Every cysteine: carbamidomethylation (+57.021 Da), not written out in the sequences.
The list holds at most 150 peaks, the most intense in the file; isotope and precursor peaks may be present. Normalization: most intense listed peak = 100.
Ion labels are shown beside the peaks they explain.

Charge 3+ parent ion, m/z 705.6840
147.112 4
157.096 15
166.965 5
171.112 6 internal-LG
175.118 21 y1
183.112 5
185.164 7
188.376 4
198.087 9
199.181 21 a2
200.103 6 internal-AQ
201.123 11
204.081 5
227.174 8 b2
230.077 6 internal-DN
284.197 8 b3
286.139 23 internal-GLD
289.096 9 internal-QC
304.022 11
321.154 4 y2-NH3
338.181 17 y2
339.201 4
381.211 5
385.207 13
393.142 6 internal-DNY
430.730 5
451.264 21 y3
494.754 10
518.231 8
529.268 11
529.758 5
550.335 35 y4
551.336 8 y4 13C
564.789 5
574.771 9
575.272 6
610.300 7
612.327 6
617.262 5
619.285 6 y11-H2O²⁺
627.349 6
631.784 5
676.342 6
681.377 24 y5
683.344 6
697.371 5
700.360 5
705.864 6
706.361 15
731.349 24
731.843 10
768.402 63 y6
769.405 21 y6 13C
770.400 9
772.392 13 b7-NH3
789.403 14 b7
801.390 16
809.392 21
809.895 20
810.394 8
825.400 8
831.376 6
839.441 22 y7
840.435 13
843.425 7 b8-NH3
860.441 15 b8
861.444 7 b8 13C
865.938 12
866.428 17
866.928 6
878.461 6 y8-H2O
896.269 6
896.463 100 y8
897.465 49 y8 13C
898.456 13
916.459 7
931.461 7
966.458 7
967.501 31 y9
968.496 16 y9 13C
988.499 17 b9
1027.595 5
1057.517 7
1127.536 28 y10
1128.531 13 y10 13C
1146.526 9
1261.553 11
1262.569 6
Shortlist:
1) LLGLDNYAQCAGASMVIYR: almost certain
Modifications: only the fixed ones | Intensity explained: 58% | Backbone bonds with an ion: 14 of 18 | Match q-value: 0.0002 | From protein: Ribulose bisphosphate carboxylase small subunit (cbbS, A0A944M6Z1) | Position in protein: 96-114 | Precursor neutral mass: 2114.030 Da | Residues the ladder does not order: L4-Y7

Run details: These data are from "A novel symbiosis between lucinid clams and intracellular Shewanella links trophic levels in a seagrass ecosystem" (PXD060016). Digestion of the proteins employed trypsin. Fragmentation was carried out by HCD, with Q Exactive HF as the instrument.